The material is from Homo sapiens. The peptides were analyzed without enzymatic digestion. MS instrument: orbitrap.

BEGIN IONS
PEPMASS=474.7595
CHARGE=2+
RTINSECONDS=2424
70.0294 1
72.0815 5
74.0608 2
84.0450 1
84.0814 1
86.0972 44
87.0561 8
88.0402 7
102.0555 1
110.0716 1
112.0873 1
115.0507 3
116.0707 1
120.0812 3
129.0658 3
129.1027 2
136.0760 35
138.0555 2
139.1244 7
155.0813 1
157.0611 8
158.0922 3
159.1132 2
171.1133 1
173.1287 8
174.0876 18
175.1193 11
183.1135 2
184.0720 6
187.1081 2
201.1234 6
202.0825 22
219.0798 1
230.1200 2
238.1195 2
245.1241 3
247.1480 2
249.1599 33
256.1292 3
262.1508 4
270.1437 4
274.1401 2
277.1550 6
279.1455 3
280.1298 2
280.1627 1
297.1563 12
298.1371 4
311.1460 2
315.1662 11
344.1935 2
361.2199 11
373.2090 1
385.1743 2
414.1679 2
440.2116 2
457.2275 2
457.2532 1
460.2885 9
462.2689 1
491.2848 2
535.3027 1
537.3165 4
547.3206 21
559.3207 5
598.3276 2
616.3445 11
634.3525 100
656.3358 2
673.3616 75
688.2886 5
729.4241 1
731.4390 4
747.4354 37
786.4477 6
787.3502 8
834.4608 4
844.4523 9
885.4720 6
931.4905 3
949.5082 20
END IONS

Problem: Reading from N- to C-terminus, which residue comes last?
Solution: Residue: arginine (R).

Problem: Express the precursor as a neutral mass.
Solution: Take the m/z, subtract 1.00728, multiply what remains by 2, and you get 947.504 Da.

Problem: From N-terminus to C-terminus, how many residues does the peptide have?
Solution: Residues: 9.

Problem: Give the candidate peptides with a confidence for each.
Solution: NSISSVVSR (0.99)

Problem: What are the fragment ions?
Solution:
175.1193  y1
262.1508  y2
361.2199  y3
460.2885  y4
547.3206  y5
634.3525  y6
747.4354  y7
834.4608  y8
202.0825  b2
315.1662  b3
158.0922  y1-NH3
245.1241  y2-NH3
344.1935  y3-NH3
616.3445  y6-H2O
729.4241  y7-H2O
184.0720  b2-H2O
297.1563  b3-H2O
298.1371  b3-NH3
385.1743  b4-NH3
87.0561  a1
174.0876  a2
159.1132  int. SV-CO
173.1287  int. SI-CO
183.1135  int. SI-H2O
187.1081  int. SV
201.1234  int. SI
256.1292  int. SSV-H2O
274.1401  int. SSV
373.2090  int. SSVV
72.0815  immonium V
86.0972  immonium L/I
112.0873  immonium R-NH3

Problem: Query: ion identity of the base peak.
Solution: The signal at m/z 634.3525 corresponds to y6, namely the last 6 residues (SSVVSR), charge 1+.

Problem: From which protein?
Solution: Death-associated protein kinase 1 (DAPK1, P53355), residues 1422 to 1430.